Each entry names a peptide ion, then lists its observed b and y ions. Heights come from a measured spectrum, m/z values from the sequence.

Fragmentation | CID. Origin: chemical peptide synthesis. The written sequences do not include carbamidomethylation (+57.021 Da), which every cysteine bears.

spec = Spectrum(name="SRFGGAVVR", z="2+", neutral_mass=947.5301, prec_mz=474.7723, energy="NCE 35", peaks=[(175.119, 38, "y1"), (244.140, 19, "b2"), (274.187, 6, "y2"), (288.648, 2, "b6^2"), (338.182, 4, "b7^2"), (353.206, 2, "y7^2"), (373.256, 10, "y3"), (387.716, 2, "b8^2"), (391.209, 3, "b3"), (431.256, 10, "y8^2"), (444.293, 9, "y4"), (448.230, 11, "b4"), (501.314, 13, "y5"), (505.252, 2, "b5"), (558.336, 53, "y6"), (576.289, 13, "b6"), (675.357, 58, "b7"), (705.404, 100, "y7"), (774.426, 55, "b8")])

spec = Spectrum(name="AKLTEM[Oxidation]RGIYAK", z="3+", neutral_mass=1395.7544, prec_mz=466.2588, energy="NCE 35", peaks=[(200.139, 7, "b2"), (313.223, 2, "b3"), (427.731, 15, "y7^2"), (542.776, 13, "y9^2"), (543.314, 15, "b5"), (590.313, 6, "b10^2"), (599.318, 100, "y10^2"), (625.832, 5, "b11^2"), (663.366, 2, "y11^2")])

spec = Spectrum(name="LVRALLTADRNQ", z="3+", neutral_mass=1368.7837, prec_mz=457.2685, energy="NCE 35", peaks=[(147.076, 10, "y1"), (185.134, 4, "b3^2"), (261.119, 4, "y2"), (277.195, 2, "b5^2"), (302.146, 20, "y5^2"), (333.737, 18, "b6^2"), (352.670, 49, "y6^2"), (369.261, 2, "b3"), (384.261, 27, "b7^2"), (409.212, 8, "y7^2"), (417.220, 6, "y3"), (419.779, 25, "b8^2"), (440.298, 6, "b4"), (477.293, 6, "b9^2"), (532.247, 55, "y4"), (553.382, 14, "b5"), (555.343, 12, "b10^2"), (579.323, 6, "y10^2"), (603.284, 53, "y5"), (612.365, 100, "b11^2"), (628.857, 2, "y11^2"), (666.466, 29, "b6"), (704.332, 18, "y6"), (767.514, 10, "b7")])

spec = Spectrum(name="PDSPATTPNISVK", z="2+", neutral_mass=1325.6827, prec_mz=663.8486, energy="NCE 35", peaks=[(213.087, 17, "b2"), (246.181, 2, "y2"), (300.119, 47, "b3"), (329.200, 2, "y6^2"), (333.213, 22, "y3"), (379.724, 3, "y7^2"), (397.172, 3, "b4"), (430.248, 2, "y8^2"), (446.297, 6, "y4"), (465.766, 2, "y9^2"), (468.209, 14, "b5"), (514.293, 34, "y10^2"), (557.809, 72, "y11^2"), (560.340, 5, "y5"), (569.257, 18, "b6"), (615.322, 6, "y12^2"), (657.393, 42, "y6"), (670.304, 2, "b7"), (758.441, 61, "y7"), (767.357, 1, "b8"), (859.488, 87, "y8"), (881.400, 96, "b9"), (930.525, 27, "y9"), (994.484, 9, "b10"), (1027.578, 100, "y10"), (1081.516, 3, "b11"), (1114.610, 32, "y11"), (1180.584, 5, "b12"), (1229.637, 6, "y12")])